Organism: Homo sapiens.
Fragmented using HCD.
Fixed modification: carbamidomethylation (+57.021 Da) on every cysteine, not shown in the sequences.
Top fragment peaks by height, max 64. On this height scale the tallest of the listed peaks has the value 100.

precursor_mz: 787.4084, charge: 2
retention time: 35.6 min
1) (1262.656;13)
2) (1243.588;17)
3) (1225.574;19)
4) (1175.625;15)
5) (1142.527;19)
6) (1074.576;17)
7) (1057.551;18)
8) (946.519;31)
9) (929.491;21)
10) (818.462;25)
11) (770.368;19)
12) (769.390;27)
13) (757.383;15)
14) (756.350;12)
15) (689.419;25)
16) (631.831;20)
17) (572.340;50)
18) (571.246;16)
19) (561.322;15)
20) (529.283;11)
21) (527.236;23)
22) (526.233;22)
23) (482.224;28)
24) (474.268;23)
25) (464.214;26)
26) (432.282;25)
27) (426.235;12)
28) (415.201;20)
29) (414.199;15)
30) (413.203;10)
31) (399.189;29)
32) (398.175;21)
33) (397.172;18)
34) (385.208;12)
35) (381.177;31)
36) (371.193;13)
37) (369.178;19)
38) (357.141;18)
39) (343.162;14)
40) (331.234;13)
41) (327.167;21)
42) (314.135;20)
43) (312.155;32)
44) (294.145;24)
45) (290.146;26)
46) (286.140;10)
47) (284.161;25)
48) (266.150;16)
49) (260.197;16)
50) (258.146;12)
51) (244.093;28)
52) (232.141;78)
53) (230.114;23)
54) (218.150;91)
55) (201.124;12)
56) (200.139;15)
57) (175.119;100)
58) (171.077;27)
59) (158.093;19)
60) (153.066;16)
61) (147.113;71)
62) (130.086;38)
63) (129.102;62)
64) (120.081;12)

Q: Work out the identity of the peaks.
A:
218.150 y2
147.113 y1
129.102 y1-H2O
130.086 y1-NH3
312.155 b3
381.177 b4-H2O
946.519 y8
399.189 b4
482.224 b5-H2O
171.077 a2
432.282 y4
284.161 a3
689.419 y6
818.462 y7
294.145 b3-H2O
230.114 int(TQ)
929.491 y8-NH3
631.831 y11^2+
1142.527 b10
1225.574 b11-H2O
1057.551 y9-NH3
1243.588 b11
1074.576 y9
200.139 y2-H2O
1175.625 y10
561.322 y5
1262.656 y11
331.234 y3
371.193 a4
258.146 int(EK)
201.124 y2-NH3
756.350 b7
529.283 y9-NH3^2+

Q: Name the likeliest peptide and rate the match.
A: (pyro)-QSISTQQEKETIAK
Estimated probability: 0.99
Also possible: none in contention

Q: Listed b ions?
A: b3, b4, b7, b10 and b11.